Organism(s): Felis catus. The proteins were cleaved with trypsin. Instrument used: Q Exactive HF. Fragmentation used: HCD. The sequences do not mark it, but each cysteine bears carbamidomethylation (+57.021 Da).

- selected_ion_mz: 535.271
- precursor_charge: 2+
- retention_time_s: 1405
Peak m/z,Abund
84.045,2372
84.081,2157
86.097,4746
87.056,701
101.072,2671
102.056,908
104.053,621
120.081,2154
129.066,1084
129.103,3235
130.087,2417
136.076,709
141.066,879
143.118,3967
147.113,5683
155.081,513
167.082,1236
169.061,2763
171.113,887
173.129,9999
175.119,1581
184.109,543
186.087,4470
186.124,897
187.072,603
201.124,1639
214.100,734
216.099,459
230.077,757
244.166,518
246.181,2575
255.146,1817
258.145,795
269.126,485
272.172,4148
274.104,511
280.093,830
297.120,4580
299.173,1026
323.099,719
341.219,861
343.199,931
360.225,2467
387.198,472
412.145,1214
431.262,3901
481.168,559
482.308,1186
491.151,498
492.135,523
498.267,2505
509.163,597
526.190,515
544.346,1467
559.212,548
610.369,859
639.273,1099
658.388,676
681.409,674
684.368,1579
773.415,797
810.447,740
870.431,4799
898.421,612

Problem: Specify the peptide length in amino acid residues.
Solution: The peptide has 10 residues.

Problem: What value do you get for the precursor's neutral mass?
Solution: Neutral mass = 2 × (m/z − 1.00728) = 1068.527 Da.

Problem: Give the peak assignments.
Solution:
y1: 147.113
y2: 246.181
y3: 360.225
y4: 431.262
y5: 544.346
y6: 658.388
y7: 773.415
b2: 169.061
b3: 297.120
b4: 412.145
b5: 526.190
b6: 639.273
y1-H2O: 129.103
y1-NH3: 130.087
y3-NH3: 343.199
b3-NH3: 280.093
b5-NH3: 509.163
a1: 84.045
a2: 141.066
a3: 269.126
internal NLA: 299.173
immonium K-NH3: 84.081
immonium L/I: 86.097
immonium N: 87.056
immonium Q: 101.072

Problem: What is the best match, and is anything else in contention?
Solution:
* [Gln->pyro-Glu]-QGQDNLANVK | 0.99
Probable co-eluting peptide: SIGESVPEPR, 2+, precursor 535.77. Ions: y1 175.119, b2 201.124, b3 258.145, y2 272.172, y4 498.267, y6 684.368, y8 870.431